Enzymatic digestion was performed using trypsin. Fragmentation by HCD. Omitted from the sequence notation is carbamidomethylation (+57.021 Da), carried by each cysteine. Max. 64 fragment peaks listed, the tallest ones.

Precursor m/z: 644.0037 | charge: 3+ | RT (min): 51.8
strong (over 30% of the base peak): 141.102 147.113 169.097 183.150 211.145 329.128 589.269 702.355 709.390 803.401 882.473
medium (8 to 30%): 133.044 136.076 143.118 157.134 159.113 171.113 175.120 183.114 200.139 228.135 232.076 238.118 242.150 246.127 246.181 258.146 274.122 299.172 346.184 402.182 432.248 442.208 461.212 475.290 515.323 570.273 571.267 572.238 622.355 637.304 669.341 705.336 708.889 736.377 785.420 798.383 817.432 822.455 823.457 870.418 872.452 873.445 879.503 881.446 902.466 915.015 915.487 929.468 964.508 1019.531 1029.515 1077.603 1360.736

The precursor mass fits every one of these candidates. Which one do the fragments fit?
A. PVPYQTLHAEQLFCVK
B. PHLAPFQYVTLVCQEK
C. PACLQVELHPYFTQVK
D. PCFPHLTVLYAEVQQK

The peptide is PACLQVELHPYFTQVK (C). Matched b and y ion counts: 2 for A, 1 for B, 15 for C and 2 for D.

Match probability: 0.99
Matched peaks:
147.113 → y1
246.181 → y2
475.290 → y4
622.355 → y5
785.420 → y6
882.473 → y7
1019.531 → y8
1360.736 → y11
881.446 → y14 2+
169.097 → b2
329.128 → b3
442.208 → b4
570.273 → b5
669.341 → b6
798.383 → b7
736.377 → y12-NH3 2+
872.452 → y14-H2O 2+
141.102 → a2
402.182 → int(CLQ)
133.044 → C(cam) immonium
136.076 → Y immonium